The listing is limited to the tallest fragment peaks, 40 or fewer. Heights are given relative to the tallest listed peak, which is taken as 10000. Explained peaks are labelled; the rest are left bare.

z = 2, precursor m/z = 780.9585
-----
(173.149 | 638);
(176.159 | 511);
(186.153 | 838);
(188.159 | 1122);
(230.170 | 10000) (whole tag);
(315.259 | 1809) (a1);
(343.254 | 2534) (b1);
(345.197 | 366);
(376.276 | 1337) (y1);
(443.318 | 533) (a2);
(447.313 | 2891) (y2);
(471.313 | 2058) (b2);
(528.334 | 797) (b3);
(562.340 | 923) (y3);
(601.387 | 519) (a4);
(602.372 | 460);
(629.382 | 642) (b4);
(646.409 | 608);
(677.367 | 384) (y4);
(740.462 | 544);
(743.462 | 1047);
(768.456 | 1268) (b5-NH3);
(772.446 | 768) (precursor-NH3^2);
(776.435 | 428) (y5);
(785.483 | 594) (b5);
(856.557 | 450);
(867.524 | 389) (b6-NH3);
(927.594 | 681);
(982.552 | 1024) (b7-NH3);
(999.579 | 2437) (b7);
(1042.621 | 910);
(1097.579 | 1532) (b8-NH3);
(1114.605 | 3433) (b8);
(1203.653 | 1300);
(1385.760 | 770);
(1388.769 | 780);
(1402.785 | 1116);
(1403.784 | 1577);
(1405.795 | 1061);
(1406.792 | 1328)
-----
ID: [TMT6plex]-LQGTRVDDAK[TMT6plex], 99%
Error: -0.8 ppm
Bond coverage: 9 of 9
Organism: Mus musculus
Precursor neutral mass: 1559.902 Da
Stretches of unproven order: none

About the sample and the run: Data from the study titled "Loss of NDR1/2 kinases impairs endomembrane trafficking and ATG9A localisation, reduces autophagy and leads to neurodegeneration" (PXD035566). In terms of species, the sample is from Mus musculus. Sample details: strain: C57BL/6J background; material: hippocampus; time: postnatal day 20; extract: total proteome (phospho-enrichment flow-through), high-pH reversed-phase fraction; tmt mix: 5 control and 5 Ndr1/2 double knockout hippocampi; fraction: high-pH fraction 4. The protease here was trypsin. Data were collected with HCD fragmentation on Orbitrap Eclipse.